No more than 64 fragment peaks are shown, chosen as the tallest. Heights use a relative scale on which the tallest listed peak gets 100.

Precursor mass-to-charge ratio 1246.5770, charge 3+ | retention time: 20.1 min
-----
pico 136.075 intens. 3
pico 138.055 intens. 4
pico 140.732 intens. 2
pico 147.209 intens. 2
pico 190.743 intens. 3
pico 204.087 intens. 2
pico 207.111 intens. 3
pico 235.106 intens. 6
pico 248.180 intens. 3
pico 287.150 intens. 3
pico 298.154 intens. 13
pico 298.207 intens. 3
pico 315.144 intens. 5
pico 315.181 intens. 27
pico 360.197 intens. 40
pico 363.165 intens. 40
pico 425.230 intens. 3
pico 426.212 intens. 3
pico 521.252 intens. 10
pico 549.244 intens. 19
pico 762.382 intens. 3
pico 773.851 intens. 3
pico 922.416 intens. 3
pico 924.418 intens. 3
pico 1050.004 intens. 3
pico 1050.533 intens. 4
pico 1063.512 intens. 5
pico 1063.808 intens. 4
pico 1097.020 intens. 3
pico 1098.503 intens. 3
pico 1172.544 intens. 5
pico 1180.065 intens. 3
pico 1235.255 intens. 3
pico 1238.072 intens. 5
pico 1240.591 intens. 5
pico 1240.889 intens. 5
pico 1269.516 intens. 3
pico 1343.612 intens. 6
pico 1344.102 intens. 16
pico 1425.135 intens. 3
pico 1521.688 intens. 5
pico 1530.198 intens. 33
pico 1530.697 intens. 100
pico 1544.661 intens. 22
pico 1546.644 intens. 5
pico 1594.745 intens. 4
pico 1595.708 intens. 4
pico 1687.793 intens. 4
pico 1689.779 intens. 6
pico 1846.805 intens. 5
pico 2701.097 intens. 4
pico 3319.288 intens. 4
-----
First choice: AYQWKPLYPDDYVHISSKPC[+57.0215]DLHC[+57.0215]STVDGQR as its M+2 isotope (confidence 0.90)
Calculated monoisotopic mass: 3734.7246 Da
Bond coverage: 14 of 30
Order not shown by the fragments: A1-Y2, P6-L7, P9-D11, V13-I15, S16-K18, P19-D21, L22-H23, S25-D28, G29-R31
Peaks accounted for: {"360.197": "y3", "762.382": "y7", "922.416": "y8", "1172.544": "y10", "1544.661": "y13", "1846.805": "y16", "1098.503": "y19++", "1180.065": "y20++", "1343.612": "y23++", "1425.135": "y24++", "1530.198": "y26++", "235.106": "b2", "363.165": "b3", "549.244": "b4", "1050.533": "b8", "1521.688": "y26-NH3++", "207.111": "a2", "521.252": "a4", "287.150": "int. QW-CO", "315.144": "int. QW", "315.181": "int. WK", "136.075": "immonium Y", "1344.102": "y23++ iso1", "1530.697": "y26++ iso1"}

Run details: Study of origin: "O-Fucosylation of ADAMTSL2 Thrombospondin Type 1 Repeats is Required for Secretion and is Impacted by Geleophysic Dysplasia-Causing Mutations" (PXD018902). Source organism: Mus musculus. Sample details: strain: HEK293T (expression host); material: purified recombinant ADAMTSL2-Myc-6xHis protein. The peptides come from proteins digested with trypsin. The peptide ions were fragmented by HCD; the mass spectrometer was Q Exactive.